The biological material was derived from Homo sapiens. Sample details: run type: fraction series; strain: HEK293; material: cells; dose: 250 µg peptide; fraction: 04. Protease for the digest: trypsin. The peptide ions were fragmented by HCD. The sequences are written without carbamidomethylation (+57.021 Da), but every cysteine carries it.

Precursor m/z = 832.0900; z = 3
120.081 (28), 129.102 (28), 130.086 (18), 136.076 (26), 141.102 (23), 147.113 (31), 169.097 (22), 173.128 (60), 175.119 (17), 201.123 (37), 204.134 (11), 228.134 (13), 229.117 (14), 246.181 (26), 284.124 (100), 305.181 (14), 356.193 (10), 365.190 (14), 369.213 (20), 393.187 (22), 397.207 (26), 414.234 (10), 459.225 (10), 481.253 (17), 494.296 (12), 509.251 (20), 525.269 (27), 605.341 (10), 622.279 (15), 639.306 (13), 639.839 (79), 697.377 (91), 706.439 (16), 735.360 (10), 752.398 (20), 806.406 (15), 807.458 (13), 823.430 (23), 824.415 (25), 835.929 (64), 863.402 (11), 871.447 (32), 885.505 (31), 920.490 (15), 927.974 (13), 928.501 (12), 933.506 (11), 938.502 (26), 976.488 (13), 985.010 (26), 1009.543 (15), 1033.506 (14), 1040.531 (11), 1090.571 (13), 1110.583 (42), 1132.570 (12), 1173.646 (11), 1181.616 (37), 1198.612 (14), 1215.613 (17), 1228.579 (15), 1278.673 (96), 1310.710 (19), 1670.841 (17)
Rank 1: PADLQNLAPGTHPPFITFNSEVK at M+1 (0.90)
Modifications: none | Intensity explained: 63% | Bond coverage: 14 of 22 | Order not shown by the fragments: G10-H12, P14-I16, T17-E21
Annotated peaks:
147.113: y_1
246.181: y_2
824.415: y_7
1181.616: y_10
1278.673: y_11
639.839: y_11 2+
1670.841: y_15
835.929: y_15 2+
871.447: y_16 2+
985.010: y_18 2+
1198.612: y_22 2+
169.097: b_2
284.124: b_3
397.207: b_4
525.269: b_5
639.306: b_6
752.398: b_7
823.430: b_8
920.490: b_9
1215.613: b_12
129.102: y_1-H2O
130.086: y_1-NH3
976.488: y_18-NH3 2+
1040.531: y_19-NH3 2+
622.279: b_6-NH3
735.360: b_7-NH3
806.406: b_8-NH3
141.102: a_2
369.213: a_4
201.123: DL-CO internal
228.134: NL internal
229.117: DL internal
356.193: LQN internal
393.187: PGTH internal
120.081: imm(F)